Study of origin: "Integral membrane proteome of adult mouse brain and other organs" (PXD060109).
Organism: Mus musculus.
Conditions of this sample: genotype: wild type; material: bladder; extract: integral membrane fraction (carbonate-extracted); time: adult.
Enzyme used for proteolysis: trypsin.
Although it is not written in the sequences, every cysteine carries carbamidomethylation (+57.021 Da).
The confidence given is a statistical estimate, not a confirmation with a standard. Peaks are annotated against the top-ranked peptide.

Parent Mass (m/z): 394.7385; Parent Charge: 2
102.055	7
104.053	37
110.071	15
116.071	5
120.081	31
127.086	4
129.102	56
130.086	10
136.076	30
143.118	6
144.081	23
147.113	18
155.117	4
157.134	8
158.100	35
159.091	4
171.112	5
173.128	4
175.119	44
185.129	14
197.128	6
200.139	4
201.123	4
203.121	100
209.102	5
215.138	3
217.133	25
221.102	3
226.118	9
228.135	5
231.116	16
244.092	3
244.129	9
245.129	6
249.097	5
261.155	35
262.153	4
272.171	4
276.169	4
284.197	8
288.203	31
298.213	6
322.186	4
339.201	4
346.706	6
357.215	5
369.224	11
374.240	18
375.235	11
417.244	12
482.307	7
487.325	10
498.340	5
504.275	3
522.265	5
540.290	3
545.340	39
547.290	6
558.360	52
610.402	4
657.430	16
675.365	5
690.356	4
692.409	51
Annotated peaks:
147.113	y1 +K
261.155	y2 +N
374.240	y3 +L
487.325	y4 +L
558.360	y5 +A
657.430	y6 +V
231.116	b2 +MV
129.102	y1-H2O
130.086	y1-NH3
244.129	y2-NH3
357.215	y3-NH3
203.121	a2
284.197	int VAL
298.213	int ALL
104.053	imm M
Proposed sequence: MVALLNK, 0.99
Mods: none; Molecular formula: C35H65N9O9S; Monoisotopic mass: 787.4626 Da; Precursor error: -0.2 ppm; Share of listed intensity explained: 42%; Protein match: Catenin beta-1 (Ctnnb1, Q02248); Protein positions: 282-288; Organism: Mus musculus; Precursor neutral mass: 787.462 Da; Residues the ladder does not order: none